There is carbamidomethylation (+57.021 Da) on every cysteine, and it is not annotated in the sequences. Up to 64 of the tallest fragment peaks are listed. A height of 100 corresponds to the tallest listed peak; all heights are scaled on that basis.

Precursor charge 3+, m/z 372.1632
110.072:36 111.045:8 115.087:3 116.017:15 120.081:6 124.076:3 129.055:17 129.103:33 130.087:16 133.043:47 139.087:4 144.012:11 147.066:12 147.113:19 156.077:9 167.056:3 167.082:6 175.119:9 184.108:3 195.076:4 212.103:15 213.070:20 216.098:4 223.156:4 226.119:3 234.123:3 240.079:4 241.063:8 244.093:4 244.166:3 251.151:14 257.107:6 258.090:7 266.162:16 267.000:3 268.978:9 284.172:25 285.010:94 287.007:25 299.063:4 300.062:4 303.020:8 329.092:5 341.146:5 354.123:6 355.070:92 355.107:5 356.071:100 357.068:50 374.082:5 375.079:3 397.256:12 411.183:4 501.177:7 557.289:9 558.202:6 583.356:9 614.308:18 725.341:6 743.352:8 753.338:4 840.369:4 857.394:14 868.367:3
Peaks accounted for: 147.113 y1, 284.172 y2, 397.256 y3, 557.289 y4, 614.308 y5, 743.352 y6, 857.394 y7, 258.090 b2, 501.177 b4, 558.202 b5, 129.103 y1-H2O, 130.087 y1-NH3, 266.162 y2-H2O, 725.341 y6-H2O, 840.369 y7-NH3, 240.079 b2-H2O, 354.123 b3-H2O, 355.107 b3-NH3, 133.043 a1, 341.146 int. PNE, 411.183 int. CLH, 110.072 imm(H)
Hits:
1. CPNEGCLHK: 99%
PTMs: only the fixed ones
Formula: C44H71N15O15S2
Explained intensity: 33%
Bond coverage: 7 of 8
From protein: TNF receptor-associated factor 6 (TRAF6, Q9Y4K3)
Residues: 134-142
Neutral mass: 1113.468 Da

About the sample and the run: The sample was obtained from Homo sapiens. Experimental condition: strain: HEK293T; material: cells; method: Q Exactive, data-dependent MS/MS. Digestion protease: trypsin. The fragmentation method was HCD.